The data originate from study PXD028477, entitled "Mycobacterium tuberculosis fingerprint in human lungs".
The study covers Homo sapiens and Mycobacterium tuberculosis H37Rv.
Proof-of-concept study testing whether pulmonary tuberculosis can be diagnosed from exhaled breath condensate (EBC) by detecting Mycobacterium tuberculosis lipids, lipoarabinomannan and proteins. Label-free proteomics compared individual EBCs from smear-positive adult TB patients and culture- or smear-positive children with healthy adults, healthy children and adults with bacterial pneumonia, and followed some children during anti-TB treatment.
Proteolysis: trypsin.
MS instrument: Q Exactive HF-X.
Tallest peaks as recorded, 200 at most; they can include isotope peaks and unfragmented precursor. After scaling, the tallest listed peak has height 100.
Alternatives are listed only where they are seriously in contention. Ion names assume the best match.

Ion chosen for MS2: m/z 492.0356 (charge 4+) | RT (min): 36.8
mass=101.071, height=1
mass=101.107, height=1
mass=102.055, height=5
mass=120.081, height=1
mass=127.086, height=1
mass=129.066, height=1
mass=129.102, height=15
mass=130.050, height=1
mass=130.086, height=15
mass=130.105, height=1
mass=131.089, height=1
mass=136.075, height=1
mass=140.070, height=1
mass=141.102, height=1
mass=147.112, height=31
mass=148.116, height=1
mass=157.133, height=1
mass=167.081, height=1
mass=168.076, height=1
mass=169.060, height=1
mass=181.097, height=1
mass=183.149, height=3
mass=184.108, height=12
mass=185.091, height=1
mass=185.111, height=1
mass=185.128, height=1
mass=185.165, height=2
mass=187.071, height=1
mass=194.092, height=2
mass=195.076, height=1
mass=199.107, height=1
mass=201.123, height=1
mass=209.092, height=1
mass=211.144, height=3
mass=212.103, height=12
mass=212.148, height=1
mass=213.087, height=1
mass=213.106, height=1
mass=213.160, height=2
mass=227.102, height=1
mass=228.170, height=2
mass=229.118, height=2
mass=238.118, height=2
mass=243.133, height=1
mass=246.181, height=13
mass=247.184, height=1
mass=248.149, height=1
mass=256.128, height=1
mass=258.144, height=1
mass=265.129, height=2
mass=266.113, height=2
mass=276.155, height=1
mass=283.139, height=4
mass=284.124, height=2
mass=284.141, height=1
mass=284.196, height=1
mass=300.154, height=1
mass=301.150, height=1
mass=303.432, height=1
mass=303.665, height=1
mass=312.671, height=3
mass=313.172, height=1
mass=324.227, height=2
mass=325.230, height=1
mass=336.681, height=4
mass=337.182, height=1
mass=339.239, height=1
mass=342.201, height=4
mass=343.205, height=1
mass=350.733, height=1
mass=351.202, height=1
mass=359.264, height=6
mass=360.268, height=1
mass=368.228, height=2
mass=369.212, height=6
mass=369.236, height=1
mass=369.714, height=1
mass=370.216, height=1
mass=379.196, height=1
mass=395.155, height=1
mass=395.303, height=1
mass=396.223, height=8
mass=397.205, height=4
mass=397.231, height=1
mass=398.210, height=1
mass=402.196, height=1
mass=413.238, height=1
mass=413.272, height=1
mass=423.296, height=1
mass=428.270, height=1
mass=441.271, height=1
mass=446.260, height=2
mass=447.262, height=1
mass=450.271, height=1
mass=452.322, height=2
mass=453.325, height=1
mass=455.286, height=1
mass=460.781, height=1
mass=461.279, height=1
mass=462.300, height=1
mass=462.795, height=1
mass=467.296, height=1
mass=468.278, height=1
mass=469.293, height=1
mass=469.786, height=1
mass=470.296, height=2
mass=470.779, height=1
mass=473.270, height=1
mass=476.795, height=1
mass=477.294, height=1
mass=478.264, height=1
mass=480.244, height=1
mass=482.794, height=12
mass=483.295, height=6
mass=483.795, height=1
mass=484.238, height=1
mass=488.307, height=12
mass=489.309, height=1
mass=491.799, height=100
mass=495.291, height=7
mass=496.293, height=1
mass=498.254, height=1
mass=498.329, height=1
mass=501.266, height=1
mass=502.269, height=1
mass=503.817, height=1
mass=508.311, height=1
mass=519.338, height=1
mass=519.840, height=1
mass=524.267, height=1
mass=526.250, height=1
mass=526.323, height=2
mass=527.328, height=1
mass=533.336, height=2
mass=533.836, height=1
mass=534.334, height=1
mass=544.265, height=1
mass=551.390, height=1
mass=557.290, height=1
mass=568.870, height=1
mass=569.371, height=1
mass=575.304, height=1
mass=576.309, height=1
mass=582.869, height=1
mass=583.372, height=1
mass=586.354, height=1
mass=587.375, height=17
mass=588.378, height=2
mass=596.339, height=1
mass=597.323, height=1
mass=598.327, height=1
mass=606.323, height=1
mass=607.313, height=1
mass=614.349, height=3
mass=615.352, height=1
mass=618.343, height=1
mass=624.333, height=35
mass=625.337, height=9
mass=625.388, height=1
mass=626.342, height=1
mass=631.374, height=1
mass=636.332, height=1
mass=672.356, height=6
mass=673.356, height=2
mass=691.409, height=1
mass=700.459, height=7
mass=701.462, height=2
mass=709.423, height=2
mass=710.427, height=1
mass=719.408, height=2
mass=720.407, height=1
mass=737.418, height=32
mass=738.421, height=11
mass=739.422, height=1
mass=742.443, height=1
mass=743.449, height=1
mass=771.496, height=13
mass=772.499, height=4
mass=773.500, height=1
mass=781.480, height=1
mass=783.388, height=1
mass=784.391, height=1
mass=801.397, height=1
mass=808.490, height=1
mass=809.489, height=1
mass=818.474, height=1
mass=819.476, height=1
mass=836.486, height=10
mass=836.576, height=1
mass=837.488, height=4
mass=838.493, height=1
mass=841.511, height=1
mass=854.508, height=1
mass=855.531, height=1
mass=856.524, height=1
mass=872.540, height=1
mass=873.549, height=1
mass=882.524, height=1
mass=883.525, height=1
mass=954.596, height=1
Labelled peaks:
* 147.112 = y1
* 276.155 = y2
* 446.260 = y4
* 575.304 = y5
* 672.356 = y6
* 336.681 = y6++
* 801.397 = y7
* 301.150 = b2
* 402.196 = b3
* 501.266 = b4
* 614.349 = b5
* 742.443 = b6
* 476.795 = b8++
* 533.336 = b9++
* 582.869 = b10++
* 129.102 = y1-H2O
* 130.086 = y1-NH3
* 258.144 = y2-H2O
* 557.290 = y5-H2O
* 783.388 = y7-H2O
* 283.139 = b2-H2O
* 284.124 = b2-NH3
* 484.238 = b4-NH3
* 596.339 = b5-H2O
* 597.323 = b5-NH3
* 468.278 = b8-NH3++
* 836.486 = b15-H2O++
* 473.270 = a4
* 586.354 = a5
* 300.154 = int(EGL)
* 324.227 = int(PLL)
* 339.239 = int(IKP)
* 342.201 = int(LVE)
* 397.205 = int(PEGL)
* 423.296 = int(PLLV)
* 452.322 = int(IKPL)
* 455.286 = int(LLVE)
* 526.250 = int(PEGLE)
* 101.107 = immonium K
* 102.055 = immonium E
* 130.105 = y1-H2O M+1
* 131.089 = y1-NH3 M+1
* 148.116 = y1 M+1
* 284.141 = b2-H2O M+1
* 325.230 = int(PLL) M+1
* 337.182 = y6++ M+1
* 343.205 = int(LVE) M+1
* 398.210 = int(PEGL) M+1
* 447.262 = y4 M+1
* 453.325 = int(IKPL) M+1
* 477.294 = b8++ M+1
* 502.269 = b4 M+1
* 533.836 = b9++ M+1
* 534.334 = b9++ M+2
* 576.309 = y5 M+1
* 583.372 = b10++ M+1
* 598.327 = b5-NH3 M+1
* 615.352 = b5 M+1
* 673.356 = y6 M+1
* 743.449 = b6 M+1
* 784.391 = y7-H2O M+1
Call: K[+57.0215]DTVIKPLLVEPEGLEK
P(correct): 40%
Alternatives: [+57.0215]-KDTVIKPLLVEPEGLEK, 20%; KD[+57.0215]TVIKPLLVEPEGLEK, 10%